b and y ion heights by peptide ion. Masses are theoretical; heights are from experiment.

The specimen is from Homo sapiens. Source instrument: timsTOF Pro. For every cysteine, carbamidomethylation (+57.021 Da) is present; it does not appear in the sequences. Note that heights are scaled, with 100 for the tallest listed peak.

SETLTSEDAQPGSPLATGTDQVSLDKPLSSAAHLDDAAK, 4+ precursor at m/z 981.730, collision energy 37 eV
532.2613 : 100 b5
998.4902 : 96 y10
385.1956 : 94 y7 2+
1311.1744 : 80 y26 2+
712.3806 : 72 y14 2+
769.8941 : 72 y15 2+
869.9521 : 68 y17 2+
1431.7277 : 62 y29 2+
619.2933 : 61 b6
983.5156 : 59 y19 2+
632.3250 : 58 y6
769.3839 : 55 y7
1091.5530 : 53 y21 2+
1206.1061 : 52 y24 2+
1295.6591 : 51 y13
934.4000 : 50 b9
1262.6481 : 49 y25 2+
318.1296 : 47 b3
748.3359 : 47 b7
911.4581 : 47 y9
1120.0637 : 47 y22 2+
863.3629 : 46 b8
1303.5648 : 46 b13
404.2140 : 39 y4
1198.6062 : 34 y12
1216.5328 : 33 b12
1062.4586 : 21 b10
519.2409 : 20 y5
1159.5114 : 20 b11
431.2137 : 12 b4
289.1870 : 10 y3
217.0819 : 9 b2

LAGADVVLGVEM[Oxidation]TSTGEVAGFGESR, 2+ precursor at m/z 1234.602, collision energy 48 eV
626.3508 : 100 b7
652.3049 : 84 y6
595.2834 : 80 y5
262.1510 : 72 y2
527.2824 : 70 b6
723.3420 : 66 y7
822.4105 : 62 y8
739.4349 : 51 b8
1008.4745 : 43 y10
428.2140 : 42 b5
895.5247 : 36 b10
1272.6504 : 35 b13
1646.7942 : 35 b17
1024.5674 : 31 b11
1196.5542 : 31 y12
448.2150 : 26 y4
391.1936 : 25 y3
1460.7301 : 25 b15
796.4564 : 22 b9
1573.6799 : 19 y15
1297.6019 : 18 y13
1109.5222 : 9 y11

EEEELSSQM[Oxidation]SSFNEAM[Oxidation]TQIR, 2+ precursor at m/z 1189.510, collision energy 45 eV
388.1350 : 100 b3
735.3818 : 97 y6
864.4244 : 87 y7
630.2617 : 73 b5
717.2938 : 51 b6
517.1777 : 45 b4
517.3093 : 45 y4
978.4673 : 36 y8
664.3447 : 32 y5
1299.5997 : 32 y11
1079.4198 : 14 b9

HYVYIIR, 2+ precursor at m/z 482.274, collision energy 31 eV
663.4188 : 100 y5
826.4822 : 88 y6
564.3504 : 54 y4
563.2612 : 40 b4
288.2030 : 19 y2
301.1295 : 15 b2
401.2871 : 14 y3
676.3453 : 10 b5
400.1979 : 8 b3

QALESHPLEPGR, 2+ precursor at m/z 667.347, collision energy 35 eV
668.3726 : 100 y6
329.1932 : 81 y3
442.2296 : 41 b4
666.3206 : 32 b6
876.4574 : 30 b8
805.4315 : 27 y7
1021.5062 : 26 y9
458.2358 : 25 y4
529.2617 : 25 b5
571.3198 : 25 y5
313.1870 : 24 b3
1134.5902 : 19 y10
892.4636 : 15 y8
1005.5000 : 15 b9
763.3734 : 8 b7